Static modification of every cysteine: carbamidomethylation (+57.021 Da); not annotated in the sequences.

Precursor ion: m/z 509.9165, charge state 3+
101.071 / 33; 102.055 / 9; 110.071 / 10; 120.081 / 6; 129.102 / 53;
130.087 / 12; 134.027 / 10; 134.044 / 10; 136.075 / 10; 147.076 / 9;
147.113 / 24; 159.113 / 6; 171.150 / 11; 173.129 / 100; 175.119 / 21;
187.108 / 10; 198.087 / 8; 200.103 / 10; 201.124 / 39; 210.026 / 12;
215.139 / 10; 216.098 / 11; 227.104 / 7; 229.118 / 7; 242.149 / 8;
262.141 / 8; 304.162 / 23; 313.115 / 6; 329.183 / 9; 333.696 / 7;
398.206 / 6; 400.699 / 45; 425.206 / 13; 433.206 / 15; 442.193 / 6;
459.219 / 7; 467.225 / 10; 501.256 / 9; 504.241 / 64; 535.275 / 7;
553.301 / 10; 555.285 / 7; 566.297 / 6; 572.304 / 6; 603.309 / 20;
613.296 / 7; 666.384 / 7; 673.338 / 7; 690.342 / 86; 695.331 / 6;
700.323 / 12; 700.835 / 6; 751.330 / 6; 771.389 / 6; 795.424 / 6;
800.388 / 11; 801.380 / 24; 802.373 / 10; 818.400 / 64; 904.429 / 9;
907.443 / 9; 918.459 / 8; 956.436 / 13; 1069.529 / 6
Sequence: none found
Neutral mass: 1526.728 Da

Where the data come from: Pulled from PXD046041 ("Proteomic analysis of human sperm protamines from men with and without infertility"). The sample material stems from Homo sapiens. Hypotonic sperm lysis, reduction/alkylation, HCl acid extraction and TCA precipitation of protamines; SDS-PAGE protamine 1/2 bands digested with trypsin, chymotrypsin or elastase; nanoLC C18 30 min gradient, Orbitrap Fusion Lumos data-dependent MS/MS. Conditions of this sample: material: sperm; extract: acid-extracted protamines, gel bands of protamine 1 and 2. The peptides result from digestion with trypsin. The peptides were measured on Orbitrap Fusion Lumos.